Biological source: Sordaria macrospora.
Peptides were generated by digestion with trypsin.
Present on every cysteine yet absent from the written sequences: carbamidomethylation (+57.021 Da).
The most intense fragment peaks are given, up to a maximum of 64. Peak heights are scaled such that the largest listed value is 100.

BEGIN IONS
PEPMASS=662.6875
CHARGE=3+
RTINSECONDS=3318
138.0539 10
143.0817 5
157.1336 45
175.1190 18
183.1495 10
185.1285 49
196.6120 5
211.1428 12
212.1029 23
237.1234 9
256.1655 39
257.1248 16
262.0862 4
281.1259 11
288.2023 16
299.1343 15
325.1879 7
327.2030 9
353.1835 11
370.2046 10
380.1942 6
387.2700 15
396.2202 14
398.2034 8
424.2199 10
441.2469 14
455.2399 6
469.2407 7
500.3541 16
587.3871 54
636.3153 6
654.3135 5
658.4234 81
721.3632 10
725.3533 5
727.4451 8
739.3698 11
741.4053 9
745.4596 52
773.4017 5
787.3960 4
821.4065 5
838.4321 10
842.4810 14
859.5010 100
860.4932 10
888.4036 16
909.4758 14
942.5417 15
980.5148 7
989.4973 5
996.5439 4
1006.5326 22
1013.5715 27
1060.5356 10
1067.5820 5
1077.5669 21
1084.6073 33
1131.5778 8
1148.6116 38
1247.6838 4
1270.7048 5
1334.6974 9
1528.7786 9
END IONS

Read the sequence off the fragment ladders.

A neutral mass of 1985.041 Da follows from the precursor at m/z 662.6875 with charge 3+.

y fragments, read from the C-terminus, starting with one water and one proton (19.018):
y1 175.1190: +156.1012 = R
y2 288.2023: +113.0833 = L/I
y3 387.2700: +99.0677 = V
y4 500.3541: +113.0841 = L/I
y5 587.3871: +87.0330 = S
y6 658.4234: +71.0363 = A
y7 745.4596: +87.0362 = S
y8 859.5010: +114.0414 = N
y9 1006.5326: +147.0316 = M(+15.99)
y10 1077.5669: +71.0343 = A
y11 1148.6116: +71.0447 = A
y12 1247.6838: +99.0722 = V
y13 1334.6974: +87.0136 = S
Whole peptide (MH+) minus the last y ion: 651.35 = an unresolved gap

Reading the b ions from the N-terminus, with a proton (1.007) as the start:
b2 185.1285: +184.1212 = a gap consistent with A + L/I
b3 256.1655: +71.0370 = A
b4 327.2030: +71.0375 = A
b5 441.2469: +114.0439 = N
b? 739.3698: +298.1229 = an unresolved gap
b? 838.4321: +99.0623 = V
b? 909.4758: +71.0437 = A
b? 980.5148: +71.0390 = A

Given the precursor mass, the b ion at 441.2469 and the y ion at 1334.6974 break bonds that are 211.11 apart: a gap consistent with N + P

What the steps support is [184.1212 Da]AAN[211.11 Da]SVAAM[Oxidation]NSASLVLR; they leave the rest open. Any L could be I.

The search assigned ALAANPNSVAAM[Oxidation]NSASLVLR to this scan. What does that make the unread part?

184.1212: AL, 184.121 by calculation
211.11: PN, 211.096 by calculation
Whole peptide: calculated 1985.036 Da, measured 1985.041.

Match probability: 99%
Labelled peaks: y8 at 859.5010, y6 at 658.4234, y5 at 587.3871, y7 at 745.4596, b2 at 185.1285, a2 at 157.1336, b3 at 256.1655, y11 at 1148.6116, y11-CH4SO at 1084.6073, y10-CH4SO at 1013.5715, NP internal at 212.1029, y9 at 1006.5326, y10 at 1077.5669, y1 at 175.1190, y4 at 500.3541, y2 at 288.2023, AAN internal at 257.1248, PNS internal at 299.1343, y9-CH4SO at 942.5417, y3 at 387.2700, y8-NH3 at 842.4810, b5 at 441.2469, b10 at 909.4758, PNS-H2O internal at 281.1259, b8 at 739.3698, b8-H2O at 721.3632, b9 at 838.4321, y10-NH3 at 1060.5356, b5-NH3 at 424.2199, y13 at 1334.6974, b4 at 327.2030, y15-NH3 at 1528.7786, y15-CH4SO 2+ at 741.4053, y7-H2O at 727.4451, y11-NH3 at 1131.5778, PNSV internal at 398.2034, PNSVA internal at 469.2407, b11 at 980.5148, AA internal at 143.0817, b9-NH3 at 821.4065, y13-CH4SO at 1270.7048, y15 2+ at 773.4017, y9-NH3 at 989.4973, y12 at 1247.6838, M[Oxidation]N internal at 262.0862